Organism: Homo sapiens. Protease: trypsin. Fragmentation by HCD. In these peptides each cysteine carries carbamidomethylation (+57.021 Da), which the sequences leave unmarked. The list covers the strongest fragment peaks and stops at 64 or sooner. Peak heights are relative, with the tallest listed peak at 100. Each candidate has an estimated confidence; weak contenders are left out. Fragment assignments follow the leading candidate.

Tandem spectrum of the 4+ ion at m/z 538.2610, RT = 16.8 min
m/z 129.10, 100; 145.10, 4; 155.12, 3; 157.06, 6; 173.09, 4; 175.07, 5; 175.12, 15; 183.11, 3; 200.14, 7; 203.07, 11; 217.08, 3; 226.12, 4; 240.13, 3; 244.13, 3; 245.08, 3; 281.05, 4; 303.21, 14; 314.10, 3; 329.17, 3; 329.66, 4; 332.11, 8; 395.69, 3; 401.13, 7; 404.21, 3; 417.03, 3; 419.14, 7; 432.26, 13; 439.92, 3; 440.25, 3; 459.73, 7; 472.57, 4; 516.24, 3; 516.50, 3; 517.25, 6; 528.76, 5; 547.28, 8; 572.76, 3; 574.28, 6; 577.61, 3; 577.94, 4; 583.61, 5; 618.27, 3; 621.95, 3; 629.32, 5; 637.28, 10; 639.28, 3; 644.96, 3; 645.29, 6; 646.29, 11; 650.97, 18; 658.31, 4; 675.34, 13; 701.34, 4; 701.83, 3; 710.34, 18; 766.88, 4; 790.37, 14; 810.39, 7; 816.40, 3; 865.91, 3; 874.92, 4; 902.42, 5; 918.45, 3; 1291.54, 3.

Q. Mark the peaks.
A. 175.07 internal SD-CO, 175.12 y1, 183.11 b2-NH3, 200.14 b2, 203.07 internal SD, 217.08 internal ES, 244.13 internal DK, 245.08 internal DE, 303.21 y2, 314.10 internal SDE-H2O, 329.17 y5-H2O++, 329.66 y5-NH3++, 332.11 internal SDE, 395.69 y6++, 419.14 internal SDES, 432.26 y3, 459.73 y7++, 517.25 y8++, 547.28 y4, 572.76 y9-H2O++, 583.61 y14+++, 618.27 b6, 621.95 y15+++, 637.28 y10-H2O++, 646.29 y10++, 650.97 y16+++, 658.31 y5-NH3, 675.34 y5, 701.34 y11-H2O++, 701.83 y11-NH3++, 710.34 y11++, 766.88 y12++, 790.37 y6, 810.39 y13++, 865.91 y14-H2O++, 874.92 y14++

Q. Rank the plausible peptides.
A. AKSDESIKEEDKDQDEKR
Probability correct: 98%

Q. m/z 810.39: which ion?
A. The peak at m/z 810.39 is y13++: the last 13 residues (SIKEEDKDQDEKR), charge 2+.

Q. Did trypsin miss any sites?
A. Missed cleavage count: 4; located after K2, K8, K12 and K17.

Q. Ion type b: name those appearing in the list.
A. b2 and b6.

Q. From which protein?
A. DNA (cytosine-5)-methyltransferase 1 (DNMT1, P26358), residues 187 to 204.